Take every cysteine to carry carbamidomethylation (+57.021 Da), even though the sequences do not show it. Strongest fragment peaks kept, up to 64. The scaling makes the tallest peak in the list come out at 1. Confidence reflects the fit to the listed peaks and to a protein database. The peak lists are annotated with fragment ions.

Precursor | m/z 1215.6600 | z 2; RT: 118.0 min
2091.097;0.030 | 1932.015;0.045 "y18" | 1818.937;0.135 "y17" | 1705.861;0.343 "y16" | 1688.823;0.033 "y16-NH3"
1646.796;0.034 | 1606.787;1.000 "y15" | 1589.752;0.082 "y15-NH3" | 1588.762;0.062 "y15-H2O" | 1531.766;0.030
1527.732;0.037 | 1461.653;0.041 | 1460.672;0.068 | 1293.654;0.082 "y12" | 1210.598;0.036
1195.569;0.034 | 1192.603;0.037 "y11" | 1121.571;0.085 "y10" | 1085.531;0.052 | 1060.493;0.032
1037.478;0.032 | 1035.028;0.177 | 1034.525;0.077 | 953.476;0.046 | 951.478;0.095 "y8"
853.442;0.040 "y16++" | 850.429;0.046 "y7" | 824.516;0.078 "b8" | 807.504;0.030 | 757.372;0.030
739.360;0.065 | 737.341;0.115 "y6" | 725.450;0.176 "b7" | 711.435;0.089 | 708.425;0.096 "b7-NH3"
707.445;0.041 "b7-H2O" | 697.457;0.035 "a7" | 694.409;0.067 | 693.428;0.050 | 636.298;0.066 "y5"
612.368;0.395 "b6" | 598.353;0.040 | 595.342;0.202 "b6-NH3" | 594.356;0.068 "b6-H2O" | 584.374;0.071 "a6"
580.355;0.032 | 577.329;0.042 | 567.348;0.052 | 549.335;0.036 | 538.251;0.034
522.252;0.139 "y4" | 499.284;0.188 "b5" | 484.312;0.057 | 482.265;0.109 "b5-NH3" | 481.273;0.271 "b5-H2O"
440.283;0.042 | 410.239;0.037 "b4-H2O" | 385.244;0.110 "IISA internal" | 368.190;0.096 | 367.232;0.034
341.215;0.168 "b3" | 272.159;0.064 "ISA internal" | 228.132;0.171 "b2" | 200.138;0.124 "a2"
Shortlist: {"NIISALIVPTDTAGLTITNPYDK": "very strong"}
PTMs: none
Calculated mass: 2429.3054 Da
Error: +0.0 ppm
Intensity explained: 76%
Bond coverage: 14 of 22
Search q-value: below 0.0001
Source protein: Acyl-CoA dehydrogenase, short-chain specific (BATR1942_07185, A0ABM5LX68)
Order not fixed by the main ion series: N1-I2, S4-A5, P9-D11, G14-L15, P20-K23

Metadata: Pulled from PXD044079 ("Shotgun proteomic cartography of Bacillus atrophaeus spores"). The sample analysed here came from Bacillus atrophaeus ATCC 9372. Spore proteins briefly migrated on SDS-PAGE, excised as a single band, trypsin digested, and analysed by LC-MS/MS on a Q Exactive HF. The sample: strain: ATCC 9372; material: spores; extract: SDS-PAGE single band, trypsin digest. The digest was prepared with trypsin. Tandem mass spectra were obtained on Q Exactive HF.